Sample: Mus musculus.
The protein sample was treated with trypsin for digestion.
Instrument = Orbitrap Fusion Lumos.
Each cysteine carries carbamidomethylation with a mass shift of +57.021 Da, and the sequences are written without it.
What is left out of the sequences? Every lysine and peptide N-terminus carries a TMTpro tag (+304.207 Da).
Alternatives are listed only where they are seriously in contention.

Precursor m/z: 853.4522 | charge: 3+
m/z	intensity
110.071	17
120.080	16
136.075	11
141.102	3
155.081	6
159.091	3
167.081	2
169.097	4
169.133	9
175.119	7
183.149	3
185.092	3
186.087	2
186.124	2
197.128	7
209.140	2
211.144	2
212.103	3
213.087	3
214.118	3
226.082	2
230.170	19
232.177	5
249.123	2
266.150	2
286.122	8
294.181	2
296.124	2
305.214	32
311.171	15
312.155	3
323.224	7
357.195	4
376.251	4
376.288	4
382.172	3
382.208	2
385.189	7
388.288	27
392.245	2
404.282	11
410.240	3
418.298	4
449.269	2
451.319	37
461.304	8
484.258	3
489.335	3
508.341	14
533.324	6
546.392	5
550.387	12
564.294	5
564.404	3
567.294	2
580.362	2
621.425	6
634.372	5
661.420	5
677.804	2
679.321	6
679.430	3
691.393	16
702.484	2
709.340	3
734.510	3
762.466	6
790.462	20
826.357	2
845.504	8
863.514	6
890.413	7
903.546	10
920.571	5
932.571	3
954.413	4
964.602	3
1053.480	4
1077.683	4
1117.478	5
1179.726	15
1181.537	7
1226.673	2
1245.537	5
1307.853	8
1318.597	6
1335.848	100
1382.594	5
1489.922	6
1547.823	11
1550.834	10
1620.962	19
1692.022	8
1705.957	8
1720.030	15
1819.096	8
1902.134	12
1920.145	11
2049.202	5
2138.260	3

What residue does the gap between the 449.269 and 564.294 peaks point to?
Spacing 115.025 -> asparagine (N) with deamidation, residue mass 115.027.

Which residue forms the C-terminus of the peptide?
K = lysine.

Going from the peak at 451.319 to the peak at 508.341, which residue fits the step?
They sit 57.022 apart, and that matches glycine (G) (residue mass 57.021).

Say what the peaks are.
{"451.319": "y1+", "508.341": "y2+", "621.425": "y3+", "734.510": "y4+", "964.602": "y6+", "1077.683": "y7+", "449.269": "b2+", "564.294": "b3+", "679.321": "b4+", "826.357": "b5+", "954.413": "b6+", "1117.478": "b7+", "1245.537": "b8+", "1382.594": "b9+", "580.362": "y8-NH3++", "890.413": "b6-CH4SO+", "1053.480": "b7-CH4SO+", "1181.537": "b8-CH4SO+", "1318.597": "b9-CH4SO+", "110.071": "imm. H", "136.075": "imm. Y", "305.214": "intact tag"}

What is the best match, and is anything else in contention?
GSN(+0.98)DM(+15.99)QYQHVIETLIGK
P(correct): 98%

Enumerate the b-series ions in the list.
b2, b3, b4, b5, b6, b7, b8 and b9.

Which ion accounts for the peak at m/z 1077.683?
The peak at m/z 1077.683 belongs to y7+, i.e. the last 7 residues (IETLIGK), charge 1+.

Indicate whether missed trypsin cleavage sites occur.
No missed cleavages.

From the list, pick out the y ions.
y1, y2, y3, y4, y6 and y7.